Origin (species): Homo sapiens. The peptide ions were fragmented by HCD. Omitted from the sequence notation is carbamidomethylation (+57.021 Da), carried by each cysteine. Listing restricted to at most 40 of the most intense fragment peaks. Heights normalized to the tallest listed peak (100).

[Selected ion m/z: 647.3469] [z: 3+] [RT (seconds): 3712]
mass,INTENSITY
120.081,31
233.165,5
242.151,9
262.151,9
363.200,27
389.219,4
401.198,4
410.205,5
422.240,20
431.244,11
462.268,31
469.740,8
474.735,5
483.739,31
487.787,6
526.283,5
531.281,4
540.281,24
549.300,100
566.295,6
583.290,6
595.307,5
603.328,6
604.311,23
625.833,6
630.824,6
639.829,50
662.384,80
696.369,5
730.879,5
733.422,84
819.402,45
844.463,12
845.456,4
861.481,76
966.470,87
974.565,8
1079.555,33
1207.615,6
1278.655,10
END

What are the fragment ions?
262.151 [y2 +SR], 363.200 [y3 +T], 462.268 [y4 +V], 549.300 [y5 +S], 662.384 [y6 +L], 733.422 [y7 +A], 861.481 [y8 +Q], 431.244 [y8++], 974.565 [y9 +I], 487.787 [y9++], 603.328 [b5], 819.402 [b7 +SE], 410.205 [b7++], 966.470 [b8 +F], 483.739 [b8++], 1079.555 [b9 +I], 540.281 [b9++], 1207.615 [b10 +Q], 604.311 [b10++], 1278.655 [b11 +A], 639.829 [b11++], 696.369 [b12++ +L], 422.240 [y8-H2O++], 401.198 [b7-H2O++], 474.735 [b8-H2O++], 595.307 [b10-H2O++], 630.824 [b11-H2O++], 730.879 [b13-H2O++], 242.151 [int IQ], 389.219 [int FIQ], 120.081 [imm. F]

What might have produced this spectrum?
GRIEFSEFIQALSVTSR
How sure: 99%
Other candidates: none

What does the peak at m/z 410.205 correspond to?
m/z 410.205 is labelled b7++, which refers to the first 7 residues (GRIEFSE), charge 2+.